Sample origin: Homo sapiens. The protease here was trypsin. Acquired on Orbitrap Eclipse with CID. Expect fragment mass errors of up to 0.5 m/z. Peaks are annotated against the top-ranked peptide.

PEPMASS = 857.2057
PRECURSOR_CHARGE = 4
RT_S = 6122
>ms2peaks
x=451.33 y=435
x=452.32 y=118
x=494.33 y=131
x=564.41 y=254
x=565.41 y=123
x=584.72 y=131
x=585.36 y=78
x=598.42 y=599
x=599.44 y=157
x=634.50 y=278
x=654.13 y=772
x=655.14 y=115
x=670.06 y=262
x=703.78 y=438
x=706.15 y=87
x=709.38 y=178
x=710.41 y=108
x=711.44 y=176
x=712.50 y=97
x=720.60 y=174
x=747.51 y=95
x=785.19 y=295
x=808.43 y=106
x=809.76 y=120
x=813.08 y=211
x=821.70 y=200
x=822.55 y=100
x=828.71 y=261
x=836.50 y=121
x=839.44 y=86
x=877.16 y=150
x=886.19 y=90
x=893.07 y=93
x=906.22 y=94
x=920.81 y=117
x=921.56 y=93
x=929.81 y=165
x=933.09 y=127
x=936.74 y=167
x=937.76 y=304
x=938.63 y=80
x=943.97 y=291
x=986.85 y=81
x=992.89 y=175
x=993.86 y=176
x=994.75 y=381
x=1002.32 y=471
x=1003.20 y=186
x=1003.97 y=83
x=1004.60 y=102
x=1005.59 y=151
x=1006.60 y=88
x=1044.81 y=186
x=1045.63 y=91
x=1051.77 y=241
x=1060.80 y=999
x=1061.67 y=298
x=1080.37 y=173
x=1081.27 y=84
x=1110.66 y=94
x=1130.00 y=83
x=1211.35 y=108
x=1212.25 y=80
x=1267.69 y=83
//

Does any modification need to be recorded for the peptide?
Yes, a TMTpro tag on the N-terminus and a TMTpro tag on K25.

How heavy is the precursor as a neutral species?
3424.794 Da, found by subtracting 1.00728 from the m/z and multiplying the difference by 4.

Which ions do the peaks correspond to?
451.33 y1, 452.32 y1 13C, 598.42 y2, 599.44 y2 13C, 654.13 y8++, 703.78 y9++, 711.44 y3, 712.50 y3 13C, 785.19 y10++, 821.70 b13++, 828.71 y11++, 839.44 y4, 886.19 b14++, 893.07 y12++, 929.81 b15++, 936.74 y13++, 1002.32 b16-H2O++, 1005.59 b7, 1006.60 b7 13C, 1044.81 y15++, 1060.80 b17++, 1080.37 y16++, 1211.35 y18++, 1267.69 b9

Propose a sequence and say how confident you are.
[TMTpro]-SLDAQSVYVATDSESYVPELQQLFK[TMTpro]
Confidence: 99%

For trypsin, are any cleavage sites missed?
Count: 0.

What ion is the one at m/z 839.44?
m/z 839.44: y4, the last 4 residues (QLFK), charge 1+.

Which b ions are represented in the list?
b7, b9, b13, b14, b15 and b17.